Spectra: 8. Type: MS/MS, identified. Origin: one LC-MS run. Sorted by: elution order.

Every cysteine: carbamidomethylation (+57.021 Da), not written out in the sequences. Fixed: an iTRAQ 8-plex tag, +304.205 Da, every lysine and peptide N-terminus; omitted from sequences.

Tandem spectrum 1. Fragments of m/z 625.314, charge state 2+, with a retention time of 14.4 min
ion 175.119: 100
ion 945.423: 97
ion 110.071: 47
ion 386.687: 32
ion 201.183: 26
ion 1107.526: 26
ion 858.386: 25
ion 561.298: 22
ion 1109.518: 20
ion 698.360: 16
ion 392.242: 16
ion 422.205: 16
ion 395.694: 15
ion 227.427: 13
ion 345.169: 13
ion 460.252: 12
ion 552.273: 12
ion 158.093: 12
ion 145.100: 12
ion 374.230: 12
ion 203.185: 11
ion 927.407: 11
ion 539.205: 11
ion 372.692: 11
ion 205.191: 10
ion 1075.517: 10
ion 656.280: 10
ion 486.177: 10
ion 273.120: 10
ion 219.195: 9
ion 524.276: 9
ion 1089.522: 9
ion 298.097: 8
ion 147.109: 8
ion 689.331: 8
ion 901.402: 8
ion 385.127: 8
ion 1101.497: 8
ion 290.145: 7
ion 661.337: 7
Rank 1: SCHTAVDR
Estimated confidence: 99%
Runners-up: -
Mods: only the fixed ones
Intensity explained: 53%
Order taken from the database: A5-V6
Matched peaks:
ion 175.119: 100 <y1>
ion 945.423: 97 <none>
ion 110.071: 47 <imm(H)>
ion 386.687: 32 <b4-H2O²⁺>
ion 201.183: 26 <none>
ion 1107.526: 26 <none>
ion 858.386: 25 <y7>
ion 561.298: 22 <y5>
ion 1109.518: 20 <none>
ion 698.360: 16 <y6>
ion 392.242: 16 <b1>
ion 422.205: 16 <b5-H2O²⁺>
ion 395.694: 15 <b4²⁺>
ion 227.427: 13 <none>
ion 345.169: 13 <none>
ion 460.252: 12 <y4>
ion 552.273: 12 <b2>
ion 158.093: 12 <y1-NH3>
ion 145.100: 12 <none>
ion 374.230: 12 <none>
ion 203.185: 11 <none>
ion 927.407: 11 <none>
ion 539.205: 11 <none>
ion 372.692: 11 <none>
ion 205.191: 10 <none>
ion 1075.517: 10 <b7>
ion 656.280: 10 <none>
ion 486.177: 10 <none>
ion 273.120: 10 <y2-NH3>
ion 219.195: 9 <none>
ion 524.276: 9 <a2>
ion 1089.522: 9 <none>
ion 298.097: 8 <int. CH>
ion 147.109: 8 <none>
ion 689.331: 8 <b3>
ion 901.402: 8 <none>
ion 385.127: 8 <none>
ion 1101.497: 8 <none>
ion 290.145: 7 <y2>
ion 661.337: 7 <a3>

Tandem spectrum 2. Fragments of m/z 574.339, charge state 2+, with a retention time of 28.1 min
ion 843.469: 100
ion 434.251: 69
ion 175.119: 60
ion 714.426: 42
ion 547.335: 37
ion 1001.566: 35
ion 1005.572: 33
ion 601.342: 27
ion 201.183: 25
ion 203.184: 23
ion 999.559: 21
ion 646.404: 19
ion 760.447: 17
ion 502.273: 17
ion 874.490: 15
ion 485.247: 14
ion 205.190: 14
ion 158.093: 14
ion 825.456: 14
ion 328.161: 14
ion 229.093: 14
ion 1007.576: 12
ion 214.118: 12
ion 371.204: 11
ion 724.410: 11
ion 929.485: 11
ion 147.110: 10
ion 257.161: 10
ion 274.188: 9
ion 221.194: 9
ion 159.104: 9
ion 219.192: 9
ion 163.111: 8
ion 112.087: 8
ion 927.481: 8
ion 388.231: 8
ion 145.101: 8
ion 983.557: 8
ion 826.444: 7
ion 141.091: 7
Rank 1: EIVNNVR
Estimated confidence: 99%
Runners-up: -
Mods: only the fixed ones
Intensity explained: 52%
Order taken from the database: none
Matched peaks:
ion 843.469: 100 <none>
ion 434.251: 69 <b1>
ion 175.119: 60 <y1>
ion 714.426: 42 <y6>
ion 547.335: 37 <b2>
ion 1001.566: 35 <none>
ion 1005.572: 33 <none>
ion 601.342: 27 <y5>
ion 201.183: 25 <none>
ion 203.184: 23 <none>
ion 999.559: 21 <none>
ion 646.404: 19 <b3>
ion 760.447: 17 <b4>
ion 502.273: 17 <y4>
ion 874.490: 15 <b5>
ion 485.247: 14 <y4-NH3>
ion 205.190: 14 <none>
ion 158.093: 14 <y1-NH3>
ion 825.456: 14 <none>
ion 328.161: 14 <int. VNN>
ion 229.093: 14 <int. NN>
ion 1007.576: 12 <none>
ion 214.118: 12 <int. VN>
ion 371.204: 11 <y3-NH3>
ion 724.410: 11 <none>
ion 929.485: 11 <none>
ion 147.110: 10 <none>
ion 257.161: 10 <y2-NH3>
ion 274.188: 9 <y2>
ion 221.194: 9 <none>
ion 159.104: 9 <none>
ion 219.192: 9 <none>
ion 163.111: 8 <none>
ion 112.087: 8 <imm(R-NH3)>
ion 927.481: 8 <none>
ion 388.231: 8 <y3>
ion 145.101: 8 <none>
ion 983.557: 8 <none>
ion 826.444: 7 <none>
ion 141.091: 7 <none>

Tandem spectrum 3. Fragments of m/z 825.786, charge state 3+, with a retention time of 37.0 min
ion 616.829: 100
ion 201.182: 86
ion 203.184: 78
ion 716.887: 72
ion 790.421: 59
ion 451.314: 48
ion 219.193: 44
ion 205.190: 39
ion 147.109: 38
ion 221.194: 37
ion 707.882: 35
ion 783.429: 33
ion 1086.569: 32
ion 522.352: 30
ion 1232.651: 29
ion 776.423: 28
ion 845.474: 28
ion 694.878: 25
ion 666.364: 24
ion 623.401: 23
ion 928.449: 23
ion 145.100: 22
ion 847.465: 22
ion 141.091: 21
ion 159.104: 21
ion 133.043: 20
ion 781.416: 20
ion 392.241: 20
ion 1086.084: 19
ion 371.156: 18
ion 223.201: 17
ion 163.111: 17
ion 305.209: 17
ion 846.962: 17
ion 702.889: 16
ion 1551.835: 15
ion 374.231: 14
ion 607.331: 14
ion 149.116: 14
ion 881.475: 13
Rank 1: SQSVRPGTDVTFICTAK
Estimated confidence: 99%
Runners-up: -
Mods: only the fixed ones
Intensity explained: 49%
Order taken from the database: Q2-S3, V4-D9
Matched peaks:
ion 616.829: 100 <b9²⁺>
ion 201.182: 86 <none>
ion 203.184: 78 <none>
ion 716.887: 72 <b11²⁺>
ion 790.421: 59 <b12²⁺>
ion 451.314: 48 <y1>
ion 219.193: 44 <none>
ion 205.190: 39 <none>
ion 147.109: 38 <none>
ion 221.194: 37 <none>
ion 707.882: 35 <b11-H2O²⁺>
ion 783.429: 33 <y4>
ion 1086.569: 32 <none>
ion 522.352: 30 <y2>
ion 1232.651: 29 <b9>
ion 776.423: 28 <none>
ion 845.474: 28 <b5-NH3>
ion 694.878: 25 <none>
ion 666.364: 24 <b10²⁺>
ion 623.401: 23 <y3>
ion 928.449: 23 <none>
ion 145.100: 22 <none>
ion 847.465: 22 <b13²⁺ M+1>
ion 141.091: 21 <none>
ion 159.104: 21 <none>
ion 133.043: 20 <imm(C(cam))>
ion 781.416: 20 <b12-H2O²⁺>
ion 392.241: 20 <b1>
ion 1086.084: 19 <none>
ion 371.156: 18 <int. PGTD>
ion 223.201: 17 <none>
ion 163.111: 17 <none>
ion 305.209: 17 <none>
ion 846.962: 17 <b13²⁺>
ion 702.889: 16 <none>
ion 1551.835: 15 <none>
ion 374.231: 14 <none>
ion 607.331: 14 <b3>
ion 149.116: 14 <none>
ion 881.475: 13 <none>

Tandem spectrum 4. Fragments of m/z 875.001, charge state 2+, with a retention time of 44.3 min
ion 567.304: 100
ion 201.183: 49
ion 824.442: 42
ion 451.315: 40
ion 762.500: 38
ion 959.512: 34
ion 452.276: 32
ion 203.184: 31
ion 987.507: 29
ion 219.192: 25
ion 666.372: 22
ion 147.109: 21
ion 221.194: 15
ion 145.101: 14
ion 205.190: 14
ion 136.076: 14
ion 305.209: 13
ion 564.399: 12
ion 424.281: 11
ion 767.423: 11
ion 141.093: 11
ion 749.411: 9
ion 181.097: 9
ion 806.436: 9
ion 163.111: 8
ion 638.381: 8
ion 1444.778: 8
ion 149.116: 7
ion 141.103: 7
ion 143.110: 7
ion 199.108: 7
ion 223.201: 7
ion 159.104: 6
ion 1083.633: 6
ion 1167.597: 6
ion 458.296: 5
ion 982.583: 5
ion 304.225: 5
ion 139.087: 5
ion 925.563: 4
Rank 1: FDVTGYPTIK
Estimated confidence: 99%
Runners-up: -
Mods: only the fixed ones
Intensity explained: 65%
Order taken from the database: P7-T8
Matched peaks:
ion 567.304: 100 <b2>
ion 201.183: 49 <none>
ion 824.442: 42 <b5>
ion 451.315: 40 <y1>
ion 762.500: 38 <y4>
ion 959.512: 34 <a6>
ion 452.276: 32 <b1>
ion 203.184: 31 <none>
ion 987.507: 29 <b6>
ion 219.192: 25 <none>
ion 666.372: 22 <b3>
ion 147.109: 21 <none>
ion 221.194: 15 <none>
ion 145.101: 14 <none>
ion 205.190: 14 <none>
ion 136.076: 14 <imm(Y)>
ion 305.209: 13 <whole tag>
ion 564.399: 12 <y2>
ion 424.281: 11 <a1>
ion 767.423: 11 <b4>
ion 141.093: 11 <none>
ion 749.411: 9 <b4-H2O>
ion 181.097: 9 <int. PT-H2O>
ion 806.436: 9 <b5-H2O>
ion 163.111: 8 <none>
ion 638.381: 8 <a3>
ion 1444.778: 8 <none>
ion 149.116: 7 <none>
ion 141.103: 7 <none>
ion 143.110: 7 <none>
ion 199.108: 7 <int. PT>
ion 223.201: 7 <none>
ion 159.104: 6 <none>
ion 1083.633: 6 <y7>
ion 1167.597: 6 <b8-H2O>
ion 458.296: 5 <none>
ion 982.583: 5 <y6>
ion 304.225: 5 <none>
ion 139.087: 5 <none>
ion 925.563: 4 <y5>

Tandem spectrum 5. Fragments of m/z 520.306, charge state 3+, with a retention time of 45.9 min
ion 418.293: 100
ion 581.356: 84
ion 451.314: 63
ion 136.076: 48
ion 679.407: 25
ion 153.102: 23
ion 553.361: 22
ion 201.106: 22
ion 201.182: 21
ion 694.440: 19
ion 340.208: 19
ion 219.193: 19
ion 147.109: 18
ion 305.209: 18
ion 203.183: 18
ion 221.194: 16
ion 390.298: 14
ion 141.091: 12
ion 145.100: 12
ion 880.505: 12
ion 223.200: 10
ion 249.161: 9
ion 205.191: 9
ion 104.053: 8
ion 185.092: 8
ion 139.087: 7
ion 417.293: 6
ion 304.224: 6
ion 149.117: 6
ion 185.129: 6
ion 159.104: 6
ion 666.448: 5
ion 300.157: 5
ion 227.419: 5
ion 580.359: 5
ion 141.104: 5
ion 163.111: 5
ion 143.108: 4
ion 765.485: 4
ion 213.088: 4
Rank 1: LYLADPMK
Estimated confidence: 98%
Runners-up: -
Mods: only the fixed ones
Intensity explained: 65%
From protein: Signal recognition particle 9 kDa protein (SRP9, A0A452DSJ6)
Position in protein: 17-24
Protein's organism: Capra hircus
Order taken from the database: P6-M7
Matched peaks:
ion 418.293: 100 <b1>
ion 581.356: 84 <b2>
ion 451.314: 63 <y1>
ion 136.076: 48 <imm(Y)>
ion 679.407: 25 <y3>
ion 153.102: 23 <none>
ion 553.361: 22 <a2>
ion 201.106: 22 <none>
ion 201.182: 21 <none>
ion 694.440: 19 <b3>
ion 340.208: 19 <y3²⁺>
ion 219.193: 19 <none>
ion 147.109: 18 <none>
ion 305.209: 18 <whole tag>
ion 203.183: 18 <none>
ion 221.194: 16 <none>
ion 390.298: 14 <a1>
ion 141.091: 12 <none>
ion 145.100: 12 <none>
ion 880.505: 12 <b5>
ion 223.200: 10 <none>
ion 249.161: 9 <none>
ion 205.191: 9 <none>
ion 104.053: 8 <imm(M)>
ion 185.092: 8 <int. DP-CO>
ion 139.087: 7 <none>
ion 417.293: 6 <none>
ion 304.224: 6 <none>
ion 149.117: 6 <none>
ion 185.129: 6 <int. LA>
ion 159.104: 6 <none>
ion 666.448: 5 <a3>
ion 300.157: 5 <none>
ion 227.419: 5 <none>
ion 580.359: 5 <none>
ion 141.104: 5 <none>
ion 163.111: 5 <none>
ion 143.108: 4 <none>
ion 765.485: 4 <b4>
ion 213.088: 4 <int. DP>

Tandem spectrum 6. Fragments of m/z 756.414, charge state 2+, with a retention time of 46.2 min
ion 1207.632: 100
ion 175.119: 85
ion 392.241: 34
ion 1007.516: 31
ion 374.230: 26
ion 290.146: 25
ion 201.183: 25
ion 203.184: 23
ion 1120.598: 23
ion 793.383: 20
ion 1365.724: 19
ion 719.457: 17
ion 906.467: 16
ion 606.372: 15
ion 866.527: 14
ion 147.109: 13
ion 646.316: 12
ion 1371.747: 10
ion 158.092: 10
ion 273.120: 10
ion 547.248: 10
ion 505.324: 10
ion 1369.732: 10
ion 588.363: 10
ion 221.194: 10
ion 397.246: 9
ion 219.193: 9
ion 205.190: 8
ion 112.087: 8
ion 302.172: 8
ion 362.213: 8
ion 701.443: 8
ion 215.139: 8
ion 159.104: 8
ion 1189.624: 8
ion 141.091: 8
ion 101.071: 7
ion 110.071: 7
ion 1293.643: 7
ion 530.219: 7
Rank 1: SITLFVQEDR
Estimated confidence: 90%
Runners-up: -
Mods: only the fixed ones
Intensity explained: 55%
From protein: Thrombospondin-1 (THBS1, A0A452F1G2)
Position in protein: 202-211
Protein's organism: Capra hircus
Order taken from the database: Q7-E8
Matched peaks:
ion 1207.632: 100 <none>
ion 175.119: 85 <y1>
ion 392.241: 34 <b1>
ion 1007.516: 31 <y8>
ion 374.230: 26 <none>
ion 290.146: 25 <y2>
ion 201.183: 25 <none>
ion 203.184: 23 <none>
ion 1120.598: 23 <y9>
ion 793.383: 20 <y6>
ion 1365.724: 19 <none>
ion 719.457: 17 <b4>
ion 906.467: 16 <y7>
ion 606.372: 15 <b3>
ion 866.527: 14 <b5>
ion 147.109: 13 <none>
ion 646.316: 12 <y5>
ion 1371.747: 10 <none>
ion 158.092: 10 <y1-NH3>
ion 273.120: 10 <y2-NH3>
ion 547.248: 10 <y4>
ion 505.324: 10 <b2>
ion 1369.732: 10 <none>
ion 588.363: 10 <b3-H2O>
ion 221.194: 10 <none>
ion 397.246: 9 <none>
ion 219.193: 9 <none>
ion 205.190: 8 <none>
ion 112.087: 8 <imm(R-NH3)>
ion 302.172: 8 <none>
ion 362.213: 8 <none>
ion 701.443: 8 <b4-H2O>
ion 215.139: 8 <int. IT>
ion 159.104: 8 <none>
ion 1189.624: 8 <none>
ion 141.091: 8 <none>
ion 101.071: 7 <imm(Q)>
ion 110.071: 7 <none>
ion 1293.643: 7 <none>
ion 530.219: 7 <y4-NH3>

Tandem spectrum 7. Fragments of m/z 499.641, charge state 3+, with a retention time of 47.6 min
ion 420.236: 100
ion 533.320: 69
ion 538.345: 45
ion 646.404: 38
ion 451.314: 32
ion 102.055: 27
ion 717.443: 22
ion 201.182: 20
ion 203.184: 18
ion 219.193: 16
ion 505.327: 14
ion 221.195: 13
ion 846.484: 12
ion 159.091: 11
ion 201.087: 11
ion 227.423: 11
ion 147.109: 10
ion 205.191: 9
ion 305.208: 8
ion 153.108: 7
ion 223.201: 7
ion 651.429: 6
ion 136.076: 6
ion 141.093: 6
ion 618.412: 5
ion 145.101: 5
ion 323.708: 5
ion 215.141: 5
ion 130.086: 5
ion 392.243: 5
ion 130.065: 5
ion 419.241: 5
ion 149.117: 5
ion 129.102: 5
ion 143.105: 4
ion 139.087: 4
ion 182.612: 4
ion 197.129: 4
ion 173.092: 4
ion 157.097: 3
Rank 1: DILAELSK
Estimated confidence: 99%
Runners-up: -
Mods: only the fixed ones
Intensity explained: 68%
From protein: E3 ubiquitin-protein ligase RNF123 (RNF123, A0A8C2Y492)
Position in protein: 797-804
Protein's organism: Capra hircus
Order taken from the database: none
Matched peaks:
ion 420.236: 100 <b1>
ion 533.320: 69 <b2>
ion 538.345: 45 <y2>
ion 646.404: 38 <b3>
ion 451.314: 32 <y1>
ion 102.055: 27 <imm(E)>
ion 717.443: 22 <b4>
ion 201.182: 20 <none>
ion 203.184: 18 <none>
ion 219.193: 16 <none>
ion 505.327: 14 <a2>
ion 221.195: 13 <none>
ion 846.484: 12 <b5>
ion 159.091: 11 <none>
ion 201.087: 11 <int. AE>
ion 227.423: 11 <none>
ion 147.109: 10 <none>
ion 205.191: 9 <none>
ion 305.208: 8 <whole tag>
ion 153.108: 7 <none>
ion 223.201: 7 <none>
ion 651.429: 6 <y3>
ion 136.076: 6 <none>
ion 141.093: 6 <none>
ion 618.412: 5 <a3>
ion 145.101: 5 <none>
ion 323.708: 5 <none>
ion 215.141: 5 <none>
ion 130.086: 5 <none>
ion 392.243: 5 <a1>
ion 130.065: 5 <none>
ion 419.241: 5 <none>
ion 149.117: 5 <none>
ion 129.102: 5 <none>
ion 143.105: 4 <none>
ion 139.087: 4 <none>
ion 182.612: 4 <none>
ion 197.129: 4 <none>
ion 173.092: 4 <int. AE-CO>
ion 157.097: 3 <none>

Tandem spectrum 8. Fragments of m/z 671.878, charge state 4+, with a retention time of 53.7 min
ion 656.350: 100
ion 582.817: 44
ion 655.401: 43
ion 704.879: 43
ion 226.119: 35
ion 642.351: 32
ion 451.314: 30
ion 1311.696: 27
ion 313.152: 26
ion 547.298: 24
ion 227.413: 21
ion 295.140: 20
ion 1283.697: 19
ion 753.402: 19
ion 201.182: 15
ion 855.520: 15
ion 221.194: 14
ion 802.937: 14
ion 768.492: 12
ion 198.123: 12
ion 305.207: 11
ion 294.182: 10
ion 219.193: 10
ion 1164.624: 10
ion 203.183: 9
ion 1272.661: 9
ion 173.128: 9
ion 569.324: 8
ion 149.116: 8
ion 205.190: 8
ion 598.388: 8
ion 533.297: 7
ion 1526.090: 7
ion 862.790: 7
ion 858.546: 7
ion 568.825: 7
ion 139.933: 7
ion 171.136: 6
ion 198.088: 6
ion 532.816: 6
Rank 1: GALFRDEAFPPVPQSLGFK
Estimated confidence: 99%
Runners-up: -
Mods: only the fixed ones
Intensity explained: 64%
Order taken from the database: G1-E7, P13-Q14
Matched peaks:
ion 656.350: 100 <b9²⁺>
ion 582.817: 44 <b8²⁺>
ion 655.401: 43 <y3>
ion 704.879: 43 <b10²⁺>
ion 226.119: 35 <int. PQ>
ion 642.351: 32 <none>
ion 451.314: 30 <y1>
ion 1311.696: 27 <b9>
ion 313.152: 26 <none>
ion 547.298: 24 <b7²⁺>
ion 227.413: 21 <none>
ion 295.140: 20 <none>
ion 1283.697: 19 <a9>
ion 753.402: 19 <b11²⁺>
ion 201.182: 15 <none>
ion 855.520: 15 <y5>
ion 221.194: 14 <none>
ion 802.937: 14 <b12²⁺>
ion 768.492: 12 <y4>
ion 198.123: 12 <int. PQ-CO>
ion 305.207: 11 <none>
ion 294.182: 10 <int. PPV>
ion 219.193: 10 <none>
ion 1164.624: 10 <b8>
ion 203.183: 9 <none>
ion 1272.661: 9 <none>
ion 173.128: 9 <none>
ion 569.324: 8 <none>
ion 149.116: 8 <none>
ion 205.190: 8 <none>
ion 598.388: 8 <y2>
ion 533.297: 7 <none>
ion 1526.090: 7 <none>
ion 862.790: 7 <none>
ion 858.546: 7 <none>
ion 568.825: 7 <none>
ion 139.933: 7 <none>
ion 171.136: 6 <none>
ion 198.088: 6 <none>
ion 532.816: 6 <none>

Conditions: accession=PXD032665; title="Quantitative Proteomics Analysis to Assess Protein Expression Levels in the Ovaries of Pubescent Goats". The sample was obtained from Capra hircus. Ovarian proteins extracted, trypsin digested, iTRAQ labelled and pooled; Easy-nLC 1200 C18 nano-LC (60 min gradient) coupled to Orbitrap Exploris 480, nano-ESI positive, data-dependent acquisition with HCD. Conditions of this sample: strain: Anhui white goat; material: ovary; itraq mix: prepubertal and pubertal ovaries. The protease used was trypsin.